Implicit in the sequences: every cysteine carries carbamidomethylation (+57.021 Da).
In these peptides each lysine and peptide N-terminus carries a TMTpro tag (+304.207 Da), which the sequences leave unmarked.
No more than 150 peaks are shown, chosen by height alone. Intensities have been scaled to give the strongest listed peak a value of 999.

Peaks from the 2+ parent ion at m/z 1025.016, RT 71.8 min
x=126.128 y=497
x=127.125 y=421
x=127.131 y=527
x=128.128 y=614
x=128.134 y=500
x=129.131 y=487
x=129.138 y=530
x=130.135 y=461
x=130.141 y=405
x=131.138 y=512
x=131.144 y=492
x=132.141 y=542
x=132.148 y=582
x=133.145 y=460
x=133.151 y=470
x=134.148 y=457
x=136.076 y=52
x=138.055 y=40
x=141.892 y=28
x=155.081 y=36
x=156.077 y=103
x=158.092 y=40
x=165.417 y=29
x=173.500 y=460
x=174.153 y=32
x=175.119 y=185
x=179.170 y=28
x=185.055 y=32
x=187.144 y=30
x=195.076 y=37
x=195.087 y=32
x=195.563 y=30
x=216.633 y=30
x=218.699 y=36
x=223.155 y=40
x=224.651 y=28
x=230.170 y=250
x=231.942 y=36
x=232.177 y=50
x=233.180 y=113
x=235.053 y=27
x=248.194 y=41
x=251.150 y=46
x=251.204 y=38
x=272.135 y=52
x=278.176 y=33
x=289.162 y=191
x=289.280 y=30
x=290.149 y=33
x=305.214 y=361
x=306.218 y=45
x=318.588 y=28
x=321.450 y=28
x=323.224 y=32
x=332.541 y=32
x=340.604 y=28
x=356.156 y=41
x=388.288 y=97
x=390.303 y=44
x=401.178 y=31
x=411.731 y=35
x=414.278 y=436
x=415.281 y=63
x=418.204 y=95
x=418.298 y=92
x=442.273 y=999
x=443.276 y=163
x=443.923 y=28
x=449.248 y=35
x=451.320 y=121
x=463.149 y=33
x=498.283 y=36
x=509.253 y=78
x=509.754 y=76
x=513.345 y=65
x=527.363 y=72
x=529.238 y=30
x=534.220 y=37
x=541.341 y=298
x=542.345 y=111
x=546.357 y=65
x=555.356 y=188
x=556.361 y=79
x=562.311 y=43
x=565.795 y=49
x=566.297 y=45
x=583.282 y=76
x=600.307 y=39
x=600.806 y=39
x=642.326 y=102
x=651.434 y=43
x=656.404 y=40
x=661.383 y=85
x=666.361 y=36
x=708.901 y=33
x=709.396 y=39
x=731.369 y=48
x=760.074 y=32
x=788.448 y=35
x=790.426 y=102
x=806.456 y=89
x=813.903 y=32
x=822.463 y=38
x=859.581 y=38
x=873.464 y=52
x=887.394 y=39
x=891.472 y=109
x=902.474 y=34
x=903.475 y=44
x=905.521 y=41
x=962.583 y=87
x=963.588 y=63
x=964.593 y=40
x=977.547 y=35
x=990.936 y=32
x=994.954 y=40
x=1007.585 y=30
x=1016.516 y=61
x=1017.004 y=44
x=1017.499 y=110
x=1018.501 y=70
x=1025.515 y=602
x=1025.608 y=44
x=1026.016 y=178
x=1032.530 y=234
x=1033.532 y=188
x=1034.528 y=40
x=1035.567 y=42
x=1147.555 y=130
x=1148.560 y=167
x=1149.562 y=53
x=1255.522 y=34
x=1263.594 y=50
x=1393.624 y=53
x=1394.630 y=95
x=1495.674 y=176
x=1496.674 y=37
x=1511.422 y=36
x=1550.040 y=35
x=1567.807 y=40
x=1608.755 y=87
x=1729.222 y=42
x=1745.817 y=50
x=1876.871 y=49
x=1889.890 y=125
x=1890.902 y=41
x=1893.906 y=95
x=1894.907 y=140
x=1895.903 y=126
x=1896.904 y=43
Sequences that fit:
#1 HITMDDLSTALEENR | 0.99
Modified residues: only the fixed ones
Molecular formula: C79[13C]7H142N22[15N]2O31S
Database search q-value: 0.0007
Protein's organism: Rattus norvegicus
Observed mass: 2048.017 Da
Peak identities:
126.128  reporter
127.125  reporter
127.131  reporter
128.128  reporter
128.134  reporter
129.131  reporter
129.138  reporter
130.135  reporter
130.141  reporter
131.138  reporter
131.144  reporter
132.141  reporter
132.148  reporter
133.145  reporter
133.151  reporter
134.148  reporter
158.092  y1-NH3
175.119  y1
272.135  y2-NH3
289.162  y2
305.214  intact tag
306.218  intact tag isotope
401.178  y3-NH3
414.278  a1
415.281  a1 isotope
418.204  y3
442.273  b1
443.276  b1 isotope
463.149  int(TMDD)
527.363  a2
529.238  y4-H2O
555.356  b2
556.361  b2 isotope
565.795  b7 2+
566.297  b7 2+ isotope
600.307  b8-H2O 2+
600.806  b8-H2O 2+ isotope
642.326  y5-H2O
656.404  b3
731.369  y6
902.474  b5
1017.499  b6
1018.501  b6 isotope
1032.530  y9
1033.532  y9 isotope
1034.528  y9 2nd isotope
1147.555  y10
1148.560  y10 isotope
1149.562  y10 2nd isotope
1393.624  y12

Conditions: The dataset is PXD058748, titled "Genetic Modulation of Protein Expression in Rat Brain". Taxonomy: Rattus norvegicus. Experimental condition: material: whole brain. Proteolysis was carried out with trypsin. Instrument: Orbitrap Fusion, HCD.